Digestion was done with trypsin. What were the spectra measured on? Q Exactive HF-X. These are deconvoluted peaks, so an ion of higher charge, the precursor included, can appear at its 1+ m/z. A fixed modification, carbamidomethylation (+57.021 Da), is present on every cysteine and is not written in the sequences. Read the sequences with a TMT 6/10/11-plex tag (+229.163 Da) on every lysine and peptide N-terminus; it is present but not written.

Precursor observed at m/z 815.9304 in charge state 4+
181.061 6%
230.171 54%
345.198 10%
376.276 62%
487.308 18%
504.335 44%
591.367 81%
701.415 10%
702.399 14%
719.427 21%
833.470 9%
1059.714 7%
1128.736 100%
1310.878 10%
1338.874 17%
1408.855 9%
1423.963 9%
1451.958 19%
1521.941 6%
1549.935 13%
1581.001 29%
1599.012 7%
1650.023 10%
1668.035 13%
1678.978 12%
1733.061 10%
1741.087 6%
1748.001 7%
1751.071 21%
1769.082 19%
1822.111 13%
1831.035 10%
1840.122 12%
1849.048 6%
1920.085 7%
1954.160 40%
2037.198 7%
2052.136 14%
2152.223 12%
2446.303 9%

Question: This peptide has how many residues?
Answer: Its length is 20 residues.

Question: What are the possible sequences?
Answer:
* DKKS[Phospho]PLIESTANM[Oxidation]DNNQSQK | 0.99

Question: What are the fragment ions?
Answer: [(230.17, "intact tag"), (345.20, "b1"), (376.28, "y1"), (487.31, "y2-NH3"), (504.34, "y2"), (591.37, "y3"), (701.42, "y4-H2O"), (702.40, "y4-NH3"), (719.43, "y4"), (833.47, "y5"), (1059.71, "b3"), (1128.74, "b4-H3PO4"), (1338.87, "b6-H3PO4"), (1451.96, "b7-H3PO4"), (1521.94, "a7"), (1549.94, "b7"), (1581.00, "b8-H3PO4"), (1668.04, "b9-H3PO4"), (1678.98, "b8"), (1748.00, "b9-H2O"), (1769.08, "b10-H3PO4"), (1840.12, "b11-H3PO4"), (1849.05, "b10-H2O"), (1920.09, "b11-H2O"), (1954.16, "b12-H3PO4"), (2052.14, "b12")]

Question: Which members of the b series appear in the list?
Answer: b1, b3, b7, b8 and b12.